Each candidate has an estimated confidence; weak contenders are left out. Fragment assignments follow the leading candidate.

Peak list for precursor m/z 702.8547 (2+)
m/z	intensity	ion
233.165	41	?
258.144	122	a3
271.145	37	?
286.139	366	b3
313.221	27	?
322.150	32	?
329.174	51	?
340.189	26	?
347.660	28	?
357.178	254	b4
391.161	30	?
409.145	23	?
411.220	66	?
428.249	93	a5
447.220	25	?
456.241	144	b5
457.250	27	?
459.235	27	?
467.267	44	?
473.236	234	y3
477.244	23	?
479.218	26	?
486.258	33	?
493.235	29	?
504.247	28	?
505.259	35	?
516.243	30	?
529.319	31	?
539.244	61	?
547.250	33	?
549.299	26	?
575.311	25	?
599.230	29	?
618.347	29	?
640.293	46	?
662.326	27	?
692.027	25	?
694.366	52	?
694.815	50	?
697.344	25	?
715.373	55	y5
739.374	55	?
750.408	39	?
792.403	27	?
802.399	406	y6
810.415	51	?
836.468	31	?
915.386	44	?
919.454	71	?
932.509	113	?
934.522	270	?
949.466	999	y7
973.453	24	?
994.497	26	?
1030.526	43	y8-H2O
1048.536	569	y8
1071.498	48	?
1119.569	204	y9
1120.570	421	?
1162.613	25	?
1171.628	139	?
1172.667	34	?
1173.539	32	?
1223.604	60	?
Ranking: {"DGLAVFSEIYYK": "99%"}
Formula: C67H97N13O20 | Explained intensity: 57% | Bonds covered: 6 of 11 | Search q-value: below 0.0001

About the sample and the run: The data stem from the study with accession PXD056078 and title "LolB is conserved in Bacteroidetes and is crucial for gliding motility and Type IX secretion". The biological source of the sample is Flavobacterium johnsoniae. Digestion of the proteins employed trypsin. These spectra were measured on timsTOF Pro.